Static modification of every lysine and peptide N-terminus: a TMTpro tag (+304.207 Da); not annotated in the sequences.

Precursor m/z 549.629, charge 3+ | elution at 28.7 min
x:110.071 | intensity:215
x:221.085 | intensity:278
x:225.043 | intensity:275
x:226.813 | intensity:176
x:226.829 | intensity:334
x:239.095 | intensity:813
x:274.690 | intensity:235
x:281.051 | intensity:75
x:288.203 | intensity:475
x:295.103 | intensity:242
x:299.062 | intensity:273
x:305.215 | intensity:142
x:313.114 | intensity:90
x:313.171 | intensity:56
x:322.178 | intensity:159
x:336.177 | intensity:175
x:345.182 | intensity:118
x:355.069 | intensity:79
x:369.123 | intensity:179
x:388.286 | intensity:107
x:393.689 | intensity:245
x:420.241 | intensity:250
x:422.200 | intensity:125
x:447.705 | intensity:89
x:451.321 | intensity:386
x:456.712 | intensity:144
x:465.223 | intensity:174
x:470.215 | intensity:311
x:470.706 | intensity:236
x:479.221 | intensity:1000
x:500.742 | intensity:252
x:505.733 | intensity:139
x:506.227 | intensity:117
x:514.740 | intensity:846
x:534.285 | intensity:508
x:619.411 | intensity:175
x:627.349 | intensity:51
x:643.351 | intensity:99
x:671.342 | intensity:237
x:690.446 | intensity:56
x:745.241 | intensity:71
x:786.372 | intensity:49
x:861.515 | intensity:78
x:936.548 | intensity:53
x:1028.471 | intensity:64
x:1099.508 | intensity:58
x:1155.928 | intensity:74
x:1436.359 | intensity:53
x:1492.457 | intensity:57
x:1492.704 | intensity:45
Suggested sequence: DNHN[+0.9840]GNAAPK
Confidence in the match: firm
Mods: deamidation on N4; Elemental formula: C57[13C]14H113N17[15N]4O23; Calculated monoisotopic mass: 1645.8669 Da; Intensity explained: 55%; Backbone bonds with an ion: 9 of 9; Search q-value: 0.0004; From protein: Uncharacterized protein (Bd3026, Q6MIW9); Protein positions: 523-532
Ion assignments: 110.071 is H immonium; 274.690 is y(2)++; 305.215 is whole tag; 336.177 is b(3)++; 393.689 is b(4)++; 420.241 is b(1); 422.200 is b(5)++; 451.321 is y(1); 470.215 is b(6)-H2O++; 470.706 is b(6)-NH3++; 479.221 is b(6)++; 505.733 is b(7)-H2O++; 506.227 is b(7)-NH3++; 514.740 is b(7)++; 534.285 is b(2); 619.411 is y(3); 643.351 is a(3); 671.342 is b(3); 690.446 is y(4); 786.372 is b(4); 861.515 is y(6); 1028.471 is b(7); 1099.508 is b(8)

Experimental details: The proteins were cleaved with trypsin. Acquisition was done on Orbitrap Fusion Lumos.